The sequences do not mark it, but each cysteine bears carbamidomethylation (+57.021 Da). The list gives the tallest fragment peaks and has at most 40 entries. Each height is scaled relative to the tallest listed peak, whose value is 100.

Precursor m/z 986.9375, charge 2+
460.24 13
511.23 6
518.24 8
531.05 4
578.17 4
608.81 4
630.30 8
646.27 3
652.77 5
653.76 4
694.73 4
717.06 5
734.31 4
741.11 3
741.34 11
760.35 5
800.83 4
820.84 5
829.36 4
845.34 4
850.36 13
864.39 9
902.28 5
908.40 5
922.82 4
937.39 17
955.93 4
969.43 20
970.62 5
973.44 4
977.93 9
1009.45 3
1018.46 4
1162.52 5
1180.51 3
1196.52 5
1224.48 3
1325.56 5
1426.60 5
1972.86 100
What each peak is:
460.24	b5
518.24	y4
630.30	b7-H2O
800.83	y15 2+
850.36	y7
864.39	b9
937.39	y8
977.93	precursor-H2O 2+
1018.46	b11-H2O
1162.52	b13-H2O
1180.51	b13
1196.52	y11
1325.56	y12
1426.60	y13
1972.86	precursor
Interpretation: SATLSSTESTASGM[+15.9949]QDEVR
Confidence: almost certain, 99%
Close rivals: none
Molecular formula: C76H129N23O36S
Cleavages seen: 10 of 18
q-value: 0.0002
Taxon: Mus musculus
Precursor neutral mass: 1971.860 Da
Order not fixed by the main ion series: S1-L4, T10-A11, M14-Q15, D16-R19

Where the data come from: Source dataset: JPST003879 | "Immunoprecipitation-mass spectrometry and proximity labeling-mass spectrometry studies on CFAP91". Sample: Mus musculus. The sample was digested using trypsin.